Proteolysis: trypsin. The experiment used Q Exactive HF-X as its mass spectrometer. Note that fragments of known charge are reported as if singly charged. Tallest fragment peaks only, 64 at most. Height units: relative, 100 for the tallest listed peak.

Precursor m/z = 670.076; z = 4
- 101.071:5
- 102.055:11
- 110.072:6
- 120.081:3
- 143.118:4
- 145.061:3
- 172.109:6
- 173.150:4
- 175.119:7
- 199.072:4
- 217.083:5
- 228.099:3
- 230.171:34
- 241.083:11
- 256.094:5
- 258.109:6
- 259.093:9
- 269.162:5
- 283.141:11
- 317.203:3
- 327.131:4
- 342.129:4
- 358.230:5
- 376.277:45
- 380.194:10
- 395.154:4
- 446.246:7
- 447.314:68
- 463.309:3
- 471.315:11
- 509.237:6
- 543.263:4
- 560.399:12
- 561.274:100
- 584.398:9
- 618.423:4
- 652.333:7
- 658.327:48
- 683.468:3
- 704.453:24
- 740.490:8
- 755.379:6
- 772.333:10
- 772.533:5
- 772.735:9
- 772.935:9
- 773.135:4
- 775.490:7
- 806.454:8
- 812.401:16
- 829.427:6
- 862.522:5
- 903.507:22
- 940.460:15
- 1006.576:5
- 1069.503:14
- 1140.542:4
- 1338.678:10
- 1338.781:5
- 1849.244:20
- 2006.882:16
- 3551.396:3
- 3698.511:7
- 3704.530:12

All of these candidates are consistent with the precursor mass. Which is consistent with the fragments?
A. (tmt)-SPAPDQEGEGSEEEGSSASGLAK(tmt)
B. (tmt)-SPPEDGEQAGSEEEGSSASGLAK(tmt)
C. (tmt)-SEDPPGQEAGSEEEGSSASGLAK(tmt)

Final answer: C, (tmt)-SEDPPGQEAGSEEEGSSASGLAK(tmt). Tally of matched b and y ions: 9 for A, 12 for B and 16 for C.

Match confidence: 0.99
Annotation: [(376.277, "y(1)"), (447.314, "y(2)"), (560.399, "y(3)"), (704.453, "y(5)"), (775.490, "y(6)"), (862.522, "y(7)"), (1006.576, "y(9)"), (317.203, "b(1)"), (446.246, "b(2)"), (561.274, "b(3)"), (658.327, "b(4)"), (755.379, "b(5)"), (812.401, "b(6)"), (940.460, "b(7)"), (1069.503, "b(8)"), (1140.542, "b(9)"), (543.263, "b(3)-H2O"), (145.061, "GS internal"), (199.072, "SE-H2O internal"), (217.083, "SE internal"), (241.083, "EE-H2O internal"), (258.109, "QE internal"), (259.093, "EE internal"), (283.141, "PGQ internal"), (342.129, "EDP internal"), (380.194, "PPGQ internal"), (509.237, "PPGQE internal"), (101.071, "immonium Q"), (102.055, "immonium E"), (230.171, "cleaved tag")]